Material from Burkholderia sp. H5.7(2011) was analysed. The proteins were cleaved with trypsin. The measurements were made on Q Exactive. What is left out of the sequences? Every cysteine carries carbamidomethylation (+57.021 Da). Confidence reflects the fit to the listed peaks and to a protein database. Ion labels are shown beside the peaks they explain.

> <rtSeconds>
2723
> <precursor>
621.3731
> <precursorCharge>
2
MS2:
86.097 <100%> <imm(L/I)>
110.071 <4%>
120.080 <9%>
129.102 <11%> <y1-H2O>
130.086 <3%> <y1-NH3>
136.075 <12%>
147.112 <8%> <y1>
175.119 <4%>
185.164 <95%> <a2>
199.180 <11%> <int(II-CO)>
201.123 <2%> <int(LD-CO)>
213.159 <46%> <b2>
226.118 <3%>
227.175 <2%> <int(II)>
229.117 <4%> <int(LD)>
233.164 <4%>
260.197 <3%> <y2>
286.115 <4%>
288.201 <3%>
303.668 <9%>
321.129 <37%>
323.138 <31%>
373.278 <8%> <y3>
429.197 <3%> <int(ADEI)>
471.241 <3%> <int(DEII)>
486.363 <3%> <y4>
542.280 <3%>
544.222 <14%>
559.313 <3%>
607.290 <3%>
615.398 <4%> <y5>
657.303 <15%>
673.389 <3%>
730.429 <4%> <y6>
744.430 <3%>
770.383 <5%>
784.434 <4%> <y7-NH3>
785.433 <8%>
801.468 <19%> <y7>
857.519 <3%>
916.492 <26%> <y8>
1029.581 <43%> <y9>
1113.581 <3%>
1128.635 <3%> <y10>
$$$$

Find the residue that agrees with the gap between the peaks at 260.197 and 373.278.
The observed gap, 113.081, agrees with the residue mass of leucine or isoleucine (L/I), 113.084.

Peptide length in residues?
Residues: 11.

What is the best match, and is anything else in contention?
1) IVLDADEIIIK, 99%

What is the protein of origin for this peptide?
Type IV secretion protein Rhs (WJ68_02500, A0ABD4E6V2, Burkholderia ubonensis), residues 801 to 811 (shared; other genes: 3).

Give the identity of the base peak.
The ion observed at m/z 86.097 is imm(L/I). It represents the immonium ion of leucine or isoleucine.

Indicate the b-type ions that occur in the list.
b2.